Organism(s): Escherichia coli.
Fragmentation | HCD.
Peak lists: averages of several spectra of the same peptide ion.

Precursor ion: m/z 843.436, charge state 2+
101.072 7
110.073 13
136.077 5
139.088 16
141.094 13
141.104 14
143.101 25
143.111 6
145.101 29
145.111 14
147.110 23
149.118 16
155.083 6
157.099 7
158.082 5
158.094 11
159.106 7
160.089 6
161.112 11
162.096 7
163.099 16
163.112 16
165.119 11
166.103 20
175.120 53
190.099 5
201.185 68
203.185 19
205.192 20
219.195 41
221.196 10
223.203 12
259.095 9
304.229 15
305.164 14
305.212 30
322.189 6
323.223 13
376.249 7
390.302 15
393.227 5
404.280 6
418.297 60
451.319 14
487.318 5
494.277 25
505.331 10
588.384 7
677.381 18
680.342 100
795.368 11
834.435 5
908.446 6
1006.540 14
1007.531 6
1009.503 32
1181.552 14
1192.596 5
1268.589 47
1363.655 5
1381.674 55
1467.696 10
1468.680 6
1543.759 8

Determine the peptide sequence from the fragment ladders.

Since the precursor at m/z 843.436 has charge 2+, its neutral mass is 1684.857 Da.

y ions read from the C-terminal end; the starting point is water plus a proton (19.018):
y1 175.120: +156.102 = R
y2 322.189: +147.069 = F
y3 393.227: +71.038 = A
y4 494.277: +101.050 = T
y? 680.342: +186.065 = a gap that may be W, or A + D, or E + G (this step gives no order)
y? 795.368: +115.026 = D
y? 908.446: +113.078 = L/I
y? 1009.503: +101.057 = T
y? 1181.552: +172.049 = a gap that may be D + G (this step gives no order)
y? 1268.589: +87.037 = S
From the last y ion up to MH+: 417.28 = L/I with the terminal +304.21

b ions, from the N-terminus, starting at a proton (1.007):
b1 418.297: +417.290 = L/I with the terminal +304.21
b2 505.331: +87.034 = S
b4 677.381: +172.050 = a gap that may be D + G (this step gives no order)
b? 1006.540: +329.159 = residues not identified by this step
b? 1192.596: +186.056 = a gap that may be A + D, or E + G (this step gives no order)

Reading, N- to C-terminus: (itraq8)-LS[172.050 Da]TLD[186.056 Da]TAFR (unresolved stretches are given as masses). Each L may be isoleucine.

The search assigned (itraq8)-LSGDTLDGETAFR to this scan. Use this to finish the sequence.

The gap of 172.050 is GD, calculated 172.048.
The gap of 186.056 is GE, calculated 186.064.
Total: 1684.857 Da calculated, 1684.857 Da from the precursor.

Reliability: almost certain, 99%
Peak labels:
| m/z | ion |
|---|---|
| 158.094 | y1-NH3 |
| 175.120 | y1 |
| 305.164 | y2-NH3 |
| 305.212 | whole tag |
| 322.189 | y2 |
| 390.302 | a1 |
| 393.227 | y3 |
| 418.297 | b1 |
| 487.318 | b2-H2O |
| 494.277 | y4 |
| 505.331 | b2 |
| 677.381 | b4 |
| 680.342 | y6 |
| 795.368 | y7 |
| 834.435 | precursor-H2O 2+ |
| 908.446 | y8 |
| 1006.540 | b7 |
| 1007.531 | b7 13C |
| 1009.503 | y9 |
| 1181.552 | y11 |
| 1192.596 | b9 |
| 1268.589 | y12 |